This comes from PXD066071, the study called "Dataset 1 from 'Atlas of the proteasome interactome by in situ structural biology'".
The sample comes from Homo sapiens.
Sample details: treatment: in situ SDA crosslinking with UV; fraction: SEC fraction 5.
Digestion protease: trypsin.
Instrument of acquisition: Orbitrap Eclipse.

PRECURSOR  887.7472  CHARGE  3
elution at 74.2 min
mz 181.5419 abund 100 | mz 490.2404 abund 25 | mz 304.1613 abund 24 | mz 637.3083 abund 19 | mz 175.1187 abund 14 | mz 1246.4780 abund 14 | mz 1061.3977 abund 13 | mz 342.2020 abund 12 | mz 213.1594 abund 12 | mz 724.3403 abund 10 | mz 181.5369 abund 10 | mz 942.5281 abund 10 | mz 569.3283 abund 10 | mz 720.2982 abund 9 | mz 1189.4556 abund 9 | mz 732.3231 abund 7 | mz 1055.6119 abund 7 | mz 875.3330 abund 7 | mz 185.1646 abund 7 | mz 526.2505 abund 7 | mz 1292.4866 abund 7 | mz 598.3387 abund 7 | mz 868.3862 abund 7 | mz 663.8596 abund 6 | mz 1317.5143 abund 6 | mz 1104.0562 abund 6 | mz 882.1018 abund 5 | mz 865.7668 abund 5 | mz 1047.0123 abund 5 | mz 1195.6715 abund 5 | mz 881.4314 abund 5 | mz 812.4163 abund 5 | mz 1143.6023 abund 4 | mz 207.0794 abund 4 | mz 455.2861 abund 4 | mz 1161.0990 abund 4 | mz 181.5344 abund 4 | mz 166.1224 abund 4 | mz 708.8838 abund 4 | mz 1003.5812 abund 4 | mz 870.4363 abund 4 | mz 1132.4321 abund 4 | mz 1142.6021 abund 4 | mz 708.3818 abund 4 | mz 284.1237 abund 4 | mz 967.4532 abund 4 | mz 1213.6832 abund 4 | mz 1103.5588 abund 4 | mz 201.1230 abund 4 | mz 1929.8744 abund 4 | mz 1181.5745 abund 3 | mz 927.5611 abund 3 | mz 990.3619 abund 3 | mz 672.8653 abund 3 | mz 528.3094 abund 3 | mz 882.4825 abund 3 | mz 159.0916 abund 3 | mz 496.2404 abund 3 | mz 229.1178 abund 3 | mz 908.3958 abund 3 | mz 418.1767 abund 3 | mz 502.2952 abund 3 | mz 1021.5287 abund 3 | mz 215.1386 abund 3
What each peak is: {"159.0916": "immonium W", "175.1187": "y1", "185.1646": "a2", "213.1594": "b2", "304.1613": "y2", "342.2020": "b3", "455.2861": "b4", "490.2404": "y3", "569.3283": "b5", "637.3083": "y4", "724.3403": "y5", "812.4163": "b7-NH3", "875.3330": "y6", "942.5281": "b8", "990.3619": "y7", "1055.6119": "b9", "1061.3977": "y8", "1132.4321": "y9", "1189.4556": "y10", "1195.6715": "b11-H2O", "1213.6832": "b11", "1246.4780": "y11", "1317.5143": "y12"}
Possible identities: {"VIEINPYLLGTMAGGAADC(+47.98)SFWER": "highly likely"}
Precursor error: -2.0 ppm; Protein's organism: Homo sapiens; Observed mass: 2660.220 Da